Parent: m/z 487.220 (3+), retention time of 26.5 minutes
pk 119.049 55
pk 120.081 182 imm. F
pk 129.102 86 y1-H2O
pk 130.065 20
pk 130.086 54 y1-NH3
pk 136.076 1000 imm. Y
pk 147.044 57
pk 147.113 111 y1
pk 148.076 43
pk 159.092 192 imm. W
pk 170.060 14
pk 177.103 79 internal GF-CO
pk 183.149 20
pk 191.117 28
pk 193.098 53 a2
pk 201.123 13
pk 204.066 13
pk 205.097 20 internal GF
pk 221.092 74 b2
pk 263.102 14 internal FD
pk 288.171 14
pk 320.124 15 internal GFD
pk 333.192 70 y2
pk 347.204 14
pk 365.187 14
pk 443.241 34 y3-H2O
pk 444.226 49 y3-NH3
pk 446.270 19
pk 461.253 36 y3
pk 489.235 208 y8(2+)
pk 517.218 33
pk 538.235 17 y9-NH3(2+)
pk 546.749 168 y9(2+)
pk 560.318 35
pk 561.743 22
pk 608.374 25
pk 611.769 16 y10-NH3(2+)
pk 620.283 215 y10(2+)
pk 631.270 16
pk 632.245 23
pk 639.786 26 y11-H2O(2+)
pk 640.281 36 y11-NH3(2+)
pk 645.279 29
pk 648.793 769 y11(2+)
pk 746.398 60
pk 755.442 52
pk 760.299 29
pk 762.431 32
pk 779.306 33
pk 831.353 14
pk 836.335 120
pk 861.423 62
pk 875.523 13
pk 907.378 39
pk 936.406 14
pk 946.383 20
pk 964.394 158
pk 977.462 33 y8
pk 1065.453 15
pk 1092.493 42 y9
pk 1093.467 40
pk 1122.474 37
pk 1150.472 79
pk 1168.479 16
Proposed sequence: YGFDGMRGDQWK
Confidence: very high, 99%
Modified residues: none
Monoisotopic mass: 1458.6350 Da
Matched intensity: 73%
From protein: Glutamine--scyllo-inositol transaminase (Celly_3038, F0RDB3)
Residues: 27-38
Taxon: Cellulophaga lytica
Measured neutral mass: 1458.638 Da
Residues whose order the peaks leave open: G5-D9

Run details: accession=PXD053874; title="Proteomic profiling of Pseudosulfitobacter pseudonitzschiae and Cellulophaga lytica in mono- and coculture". Organisms in this study: Cellulophaga lytica and Pseudosulfitobacter pseudonitzschiae. Experimental condition: material: cells from agar colonies; medium: RMAR agar (1.2% agar). The protein sample was treated with trypsin for digestion. The mass spectrometer used was Orbitrap Exploris 480, with HCD as the fragmentation method.